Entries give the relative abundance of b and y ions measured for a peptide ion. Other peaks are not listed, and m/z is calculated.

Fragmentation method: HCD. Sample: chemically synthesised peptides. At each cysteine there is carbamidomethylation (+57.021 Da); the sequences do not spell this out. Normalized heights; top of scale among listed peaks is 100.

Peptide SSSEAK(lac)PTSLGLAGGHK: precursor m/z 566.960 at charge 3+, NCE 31
147.11 <39%> "y1" | 175.07 <100%> "b2" | 262.10 <6%> "b3" | 284.17 <5%> "y2" | 341.19 <14%> "y3"
376.72 <8%> "y8^2+" | 391.15 <8%> "b4" | 398.21 <41%> "y4" | 462.18 <9%> "b5" | 469.25 <20%> "y5"
470.76 <8%> "y10^2+" | 474.22 <2%> "b9^2+" | 519.29 <41%> "y11^2+" | 582.34 <23%> "y6" | 619.35 <33%> "y12^2+"
639.36 <50%> "y7" | 654.87 <7%> "y13^2+" | 662.30 <4%> "b6" | 752.44 <13%> "y8" | 759.35 <2%> "b7"
839.47 <21%> "y9" | 860.40 <6%> "b8" | 940.52 <20%> "y10" | 1037.57 <63%> "y11" | 1117.54 <10%> "b11"
1308.73 <4%> "y13"

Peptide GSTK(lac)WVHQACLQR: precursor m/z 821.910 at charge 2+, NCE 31
175.12 <100%> "y1" | 303.18 <10%> "y2" | 416.26 <3%> "y3" | 446.22 <9%> "b4" | 456.73 <23%> "y7^2+"
576.29 <4%> "y4" | 632.30 <13%> "b5" | 731.37 <1%> "b6" | 749.88 <3%> "y11^2+" | 775.39 <6%> "y6"
868.43 <21%> "b7" | 996.49 <14%> "b8" | 1498.76 <2%> "y11"

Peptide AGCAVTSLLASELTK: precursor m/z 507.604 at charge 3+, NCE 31
129.07 <7%> "b2" | 147.11 <12%> "y1" | 248.16 <27%> "y2" | 289.10 <19%> "b3" | 324.68 <1%> "y6^2+"
360.13 <18%> "b4" | 361.24 <15%> "y3" | 381.22 <6%> "y7^2+" | 437.77 <1%> "y8^2+" | 459.20 <14%> "b5"
481.28 <2%> "y9^2+" | 490.29 <33%> "y4" | 560.25 <5%> "b6" | 577.32 <49%> "y5" | 647.28 <10%> "b7"
648.36 <100%> "y6" | 760.37 <8%> "b8" | 761.44 <52%> "y7" | 873.45 <2%> "b9" | 874.52 <5%> "y8"
944.49 <1%> "b10" | 961.56 <5%> "y9" | 1062.60 <2%> "y10" | 1160.56 <1%> "b12" | 1161.67 <1%> "y11"